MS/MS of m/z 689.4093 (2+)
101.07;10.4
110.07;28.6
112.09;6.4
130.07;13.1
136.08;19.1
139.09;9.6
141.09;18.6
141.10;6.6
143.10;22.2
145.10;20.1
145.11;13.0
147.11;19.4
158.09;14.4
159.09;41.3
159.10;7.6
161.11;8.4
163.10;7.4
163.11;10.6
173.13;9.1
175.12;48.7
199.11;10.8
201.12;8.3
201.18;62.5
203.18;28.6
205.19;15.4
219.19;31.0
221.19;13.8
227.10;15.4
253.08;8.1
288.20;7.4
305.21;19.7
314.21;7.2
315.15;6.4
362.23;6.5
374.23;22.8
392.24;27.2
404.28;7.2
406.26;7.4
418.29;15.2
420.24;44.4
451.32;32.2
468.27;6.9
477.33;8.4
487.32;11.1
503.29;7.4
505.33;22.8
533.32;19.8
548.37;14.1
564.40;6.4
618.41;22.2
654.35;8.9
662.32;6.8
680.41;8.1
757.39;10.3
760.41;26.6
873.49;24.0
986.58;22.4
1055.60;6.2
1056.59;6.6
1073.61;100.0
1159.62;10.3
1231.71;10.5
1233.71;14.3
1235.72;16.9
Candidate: [iTRAQ8plex]-SLLAWQSLR, near certain, 98%
Modifications: an iTRAQ 8-plex tag on the N-terminus; Molecular formula: C56[13C]7H104N17[15N]O16; Calculated mass: 1376.8083 Da; Mass error: -3.1 ppm; Explained intensity: 27%; Backbone bonds with an ion: 6 of 8; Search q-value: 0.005; From protein: Plectin (PLEC, Q15149); Residues: 1029-1037; Species: Homo sapiens; Neutral mass: 1376.804 Da
Annotation: imm. Q = 101.07, imm. R-NH3 = 112.09, y1-NH3 = 158.09, imm. W = 159.09, y1 = 175.12, y2 = 288.20, b1 = 392.24, a2 = 477.33, b2-H2O = 487.32, y4 = 503.29, b2 = 505.33, b3 = 618.41, prec-H2O++ = 680.41, y6 = 760.41, y7 = 873.49, y8 = 986.58

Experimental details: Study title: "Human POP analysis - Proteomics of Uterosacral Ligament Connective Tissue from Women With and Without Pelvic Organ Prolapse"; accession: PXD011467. The specimen is from Homo sapiens. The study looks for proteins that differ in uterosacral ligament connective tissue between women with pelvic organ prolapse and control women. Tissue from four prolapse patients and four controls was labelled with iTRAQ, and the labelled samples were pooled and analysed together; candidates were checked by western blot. Recorded for this sample: material: uterosacral ligament connective tissue. The peptides come from proteins digested with trypsin. The peptides were measured on Q Exactive.